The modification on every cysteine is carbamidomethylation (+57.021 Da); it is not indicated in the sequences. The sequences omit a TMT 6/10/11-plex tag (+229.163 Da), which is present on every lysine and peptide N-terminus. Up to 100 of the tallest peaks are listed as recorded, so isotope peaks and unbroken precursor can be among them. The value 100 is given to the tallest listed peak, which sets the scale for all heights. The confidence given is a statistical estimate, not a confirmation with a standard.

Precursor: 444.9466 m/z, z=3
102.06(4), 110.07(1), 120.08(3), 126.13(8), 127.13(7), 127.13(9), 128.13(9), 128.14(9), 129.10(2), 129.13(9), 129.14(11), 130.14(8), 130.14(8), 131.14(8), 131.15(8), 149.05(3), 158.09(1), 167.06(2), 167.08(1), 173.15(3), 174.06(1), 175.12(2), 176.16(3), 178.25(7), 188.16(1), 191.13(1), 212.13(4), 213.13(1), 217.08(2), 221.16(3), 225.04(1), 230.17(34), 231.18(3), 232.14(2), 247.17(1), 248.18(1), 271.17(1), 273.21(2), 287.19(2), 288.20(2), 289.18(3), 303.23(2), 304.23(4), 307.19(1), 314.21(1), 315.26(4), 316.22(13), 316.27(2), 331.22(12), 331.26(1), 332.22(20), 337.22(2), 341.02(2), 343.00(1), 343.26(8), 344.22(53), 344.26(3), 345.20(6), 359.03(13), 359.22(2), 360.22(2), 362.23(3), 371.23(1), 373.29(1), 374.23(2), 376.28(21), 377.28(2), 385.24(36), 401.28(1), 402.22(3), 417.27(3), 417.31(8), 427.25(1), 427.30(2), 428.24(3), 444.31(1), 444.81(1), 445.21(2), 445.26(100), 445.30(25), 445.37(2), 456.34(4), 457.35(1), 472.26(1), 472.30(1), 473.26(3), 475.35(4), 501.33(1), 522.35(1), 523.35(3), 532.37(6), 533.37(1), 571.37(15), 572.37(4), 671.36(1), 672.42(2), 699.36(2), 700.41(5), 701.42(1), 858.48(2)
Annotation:
376.28,y1
475.35,y2
532.37,y3
343.26,b1
456.34,b2
571.37,b3
700.41,b4
858.48,b6
315.26,a1
672.42,a4
102.06,E immonium
230.17,intact tag
126.13,reporter ion
127.13,reporter ion
127.13,reporter ion
128.13,reporter ion
128.14,reporter ion
129.13,reporter ion
129.14,reporter ion
130.14,reporter ion
130.14,reporter ion
131.14,reporter ion
131.15,reporter ion
231.18,intact tag iso1
316.27,a1 iso1
344.26,b1 iso1
377.28,y1 iso1
457.35,b2 iso1
533.37,y3 iso1
572.37,b3 iso1
701.42,b4 iso1
Putative peptide: IIDETGVK
ID confidence: confident
Modifications: only the fixed ones
Matched intensity: 36%
Bonds covered: 7 of 7

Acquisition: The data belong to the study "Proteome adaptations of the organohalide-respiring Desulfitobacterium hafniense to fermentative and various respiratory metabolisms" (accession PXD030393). The sample is from Desulfitobacterium hafniense DCB-2. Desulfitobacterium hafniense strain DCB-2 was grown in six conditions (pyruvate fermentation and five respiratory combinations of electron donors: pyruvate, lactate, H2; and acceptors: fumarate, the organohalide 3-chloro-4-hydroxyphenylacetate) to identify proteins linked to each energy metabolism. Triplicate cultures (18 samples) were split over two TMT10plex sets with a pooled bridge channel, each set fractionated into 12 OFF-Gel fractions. Recorded for this sample: strain: DCB-2; material: cells; extract: OFF-Gel peptide fraction; fraction: 02. Peptides were generated by digestion with trypsin. Instrument: Orbitrap Fusion Lumos, HCD.